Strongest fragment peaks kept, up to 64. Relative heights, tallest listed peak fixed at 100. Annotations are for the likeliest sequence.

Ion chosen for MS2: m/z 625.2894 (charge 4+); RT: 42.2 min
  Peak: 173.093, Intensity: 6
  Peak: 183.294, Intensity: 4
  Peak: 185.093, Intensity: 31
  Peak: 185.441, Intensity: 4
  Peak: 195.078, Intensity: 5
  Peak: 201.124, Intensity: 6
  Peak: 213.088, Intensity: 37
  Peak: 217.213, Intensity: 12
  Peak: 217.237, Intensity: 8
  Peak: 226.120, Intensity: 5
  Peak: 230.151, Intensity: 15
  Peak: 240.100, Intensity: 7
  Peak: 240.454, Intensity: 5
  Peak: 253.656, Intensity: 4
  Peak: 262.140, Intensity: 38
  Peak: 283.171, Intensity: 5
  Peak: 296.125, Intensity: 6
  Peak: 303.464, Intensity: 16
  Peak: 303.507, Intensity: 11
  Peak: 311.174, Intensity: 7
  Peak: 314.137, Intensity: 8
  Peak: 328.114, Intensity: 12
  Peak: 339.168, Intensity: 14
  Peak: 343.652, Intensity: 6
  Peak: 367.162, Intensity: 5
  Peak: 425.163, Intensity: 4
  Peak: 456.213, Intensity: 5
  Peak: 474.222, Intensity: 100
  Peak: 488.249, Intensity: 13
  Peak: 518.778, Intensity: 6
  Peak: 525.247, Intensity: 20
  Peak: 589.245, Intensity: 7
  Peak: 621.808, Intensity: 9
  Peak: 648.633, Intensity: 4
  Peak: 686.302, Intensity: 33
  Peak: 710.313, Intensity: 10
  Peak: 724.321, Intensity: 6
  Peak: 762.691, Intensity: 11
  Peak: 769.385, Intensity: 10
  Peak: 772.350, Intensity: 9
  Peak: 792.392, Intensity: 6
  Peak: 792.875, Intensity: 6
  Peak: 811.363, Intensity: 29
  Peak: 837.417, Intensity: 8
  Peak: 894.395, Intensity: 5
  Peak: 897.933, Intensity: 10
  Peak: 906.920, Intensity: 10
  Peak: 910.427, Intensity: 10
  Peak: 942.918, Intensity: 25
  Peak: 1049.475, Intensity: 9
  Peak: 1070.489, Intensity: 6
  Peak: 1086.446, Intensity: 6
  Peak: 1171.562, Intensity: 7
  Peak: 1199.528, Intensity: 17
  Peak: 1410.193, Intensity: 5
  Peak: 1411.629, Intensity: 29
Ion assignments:
  173.093 int(TA)
  185.093 a2
  195.078 b2-H2O
  213.088 b2
  230.151 int(TK)
  262.140 y2
  296.125 b3-H2O
  314.137 b3
  328.114 int(DPD)
  343.652 y6²⁺
  367.162 b4-H2O
  456.213 y4-H2O
  474.222 y4
  589.245 y5
  621.808 y11²⁺
  686.302 y6
  762.691 y20³⁺
  772.350 y13²⁺
  894.395 y15²⁺
  897.933 b16-H2O²⁺
  906.920 b16²⁺
  942.918 y16²⁺
Proposed peptides:
1) DPTATKPEDWDDRATIPDPDDK (prob. 0.90)
Matched intensity: 55%; Cleavages seen: 10 of 21; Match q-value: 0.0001; Organism: Drosophila melanogaster

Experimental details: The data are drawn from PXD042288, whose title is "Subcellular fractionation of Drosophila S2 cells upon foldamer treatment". Species sampled: Drosophila melanogaster. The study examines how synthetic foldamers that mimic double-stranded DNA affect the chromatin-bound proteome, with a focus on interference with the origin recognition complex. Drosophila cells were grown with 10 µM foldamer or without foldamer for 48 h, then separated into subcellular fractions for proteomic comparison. Sample details: material: cultured cells; medium: Schneider's Drosophila medium; time: 48 h. The protease used was trypsin. Instrument: Q Exactive HF; fragmentation: HCD.